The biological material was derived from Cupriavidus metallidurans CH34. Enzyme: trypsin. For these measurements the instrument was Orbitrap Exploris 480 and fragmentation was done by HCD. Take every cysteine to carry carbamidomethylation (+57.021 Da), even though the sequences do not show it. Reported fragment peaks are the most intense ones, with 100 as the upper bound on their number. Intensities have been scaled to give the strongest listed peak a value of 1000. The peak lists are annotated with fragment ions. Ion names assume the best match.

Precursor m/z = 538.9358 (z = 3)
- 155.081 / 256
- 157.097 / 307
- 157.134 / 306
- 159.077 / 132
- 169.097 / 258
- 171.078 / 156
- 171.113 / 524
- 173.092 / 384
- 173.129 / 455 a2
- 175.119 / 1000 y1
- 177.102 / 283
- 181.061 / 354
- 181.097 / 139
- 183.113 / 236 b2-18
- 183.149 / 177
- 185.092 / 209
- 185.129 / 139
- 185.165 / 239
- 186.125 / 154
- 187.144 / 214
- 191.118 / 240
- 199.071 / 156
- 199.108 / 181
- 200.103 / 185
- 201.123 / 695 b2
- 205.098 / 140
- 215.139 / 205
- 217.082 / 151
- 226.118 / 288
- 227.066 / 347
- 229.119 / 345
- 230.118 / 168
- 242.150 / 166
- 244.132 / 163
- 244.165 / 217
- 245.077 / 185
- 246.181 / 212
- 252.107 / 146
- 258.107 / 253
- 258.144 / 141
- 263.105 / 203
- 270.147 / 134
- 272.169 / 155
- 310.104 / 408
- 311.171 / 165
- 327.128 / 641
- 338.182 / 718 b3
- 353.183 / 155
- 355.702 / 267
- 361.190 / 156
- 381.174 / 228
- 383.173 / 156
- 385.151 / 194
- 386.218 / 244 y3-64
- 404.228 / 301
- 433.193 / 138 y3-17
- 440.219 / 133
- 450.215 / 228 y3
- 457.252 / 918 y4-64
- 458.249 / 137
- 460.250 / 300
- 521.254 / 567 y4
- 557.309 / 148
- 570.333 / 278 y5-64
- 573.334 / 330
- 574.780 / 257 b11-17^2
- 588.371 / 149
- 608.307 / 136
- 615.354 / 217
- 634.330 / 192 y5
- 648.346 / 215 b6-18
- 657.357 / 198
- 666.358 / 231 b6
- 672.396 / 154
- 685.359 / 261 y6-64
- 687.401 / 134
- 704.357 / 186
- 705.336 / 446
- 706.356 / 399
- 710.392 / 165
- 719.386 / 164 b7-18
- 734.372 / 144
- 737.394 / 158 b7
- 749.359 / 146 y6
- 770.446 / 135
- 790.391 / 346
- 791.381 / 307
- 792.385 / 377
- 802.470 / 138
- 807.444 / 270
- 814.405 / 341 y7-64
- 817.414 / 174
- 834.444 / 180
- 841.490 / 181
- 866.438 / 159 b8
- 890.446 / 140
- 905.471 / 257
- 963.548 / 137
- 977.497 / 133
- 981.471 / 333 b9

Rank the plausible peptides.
{"SIHINTAEDIAQM[Oxidation]R": "99%"}

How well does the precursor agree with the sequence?
The calculated m/z equals 538.9350; accordingly, the error equals +1.5 ppm.

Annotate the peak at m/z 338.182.
The peak at m/z 338.182 is the ion b3, which here means the first 3 residues (SIH), charge 1+.

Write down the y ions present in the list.
y1, y3, y4, y5 and y6.

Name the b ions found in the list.
b2, b3, b6, b7, b8 and b9.